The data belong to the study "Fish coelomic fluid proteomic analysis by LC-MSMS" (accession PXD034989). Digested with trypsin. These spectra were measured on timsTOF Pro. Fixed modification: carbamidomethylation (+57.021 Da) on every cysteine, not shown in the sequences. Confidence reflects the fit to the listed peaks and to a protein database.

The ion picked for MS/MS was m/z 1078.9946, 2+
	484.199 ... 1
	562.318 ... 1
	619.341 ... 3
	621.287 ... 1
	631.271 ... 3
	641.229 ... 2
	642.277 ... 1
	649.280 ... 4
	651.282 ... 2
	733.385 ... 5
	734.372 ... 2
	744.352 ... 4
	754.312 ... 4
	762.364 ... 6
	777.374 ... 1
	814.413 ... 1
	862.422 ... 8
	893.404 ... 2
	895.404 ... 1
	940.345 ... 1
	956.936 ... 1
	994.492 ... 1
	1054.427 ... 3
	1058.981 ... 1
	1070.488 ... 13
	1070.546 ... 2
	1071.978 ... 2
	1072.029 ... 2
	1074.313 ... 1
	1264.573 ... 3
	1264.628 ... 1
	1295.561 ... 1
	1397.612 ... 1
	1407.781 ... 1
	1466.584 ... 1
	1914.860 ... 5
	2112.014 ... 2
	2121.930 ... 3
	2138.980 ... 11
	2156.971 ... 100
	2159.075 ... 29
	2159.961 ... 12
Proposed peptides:
- EIGSDFLMCEIENGGTLGSK - 0.90
Modifications: only the fixed ones | Error: -0.9 ppm | Share of listed intensity explained: 65% | Bond coverage: 8 of 19 | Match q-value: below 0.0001 | Protein: Pyruvate kinase (pkma, A0A8D0CUU3) | Observed mass: 2155.975 Da | Residues whose order the peaks leave open: E1-I2, G3-F6, C9-I11, G15-K20
Fragment ions: precursor 2156.971, precursor-NH3^2 1070.488, y9 862.422, b7 762.364, y8 733.385, y18 1914.860, b6 649.280, b7-H2O 744.352, b6-H2O 631.271, y12 1264.573, y7 619.341, b8 893.404, a7 734.372, a6 621.287, b11 1295.561, y6 562.318, b5-H2O 484.199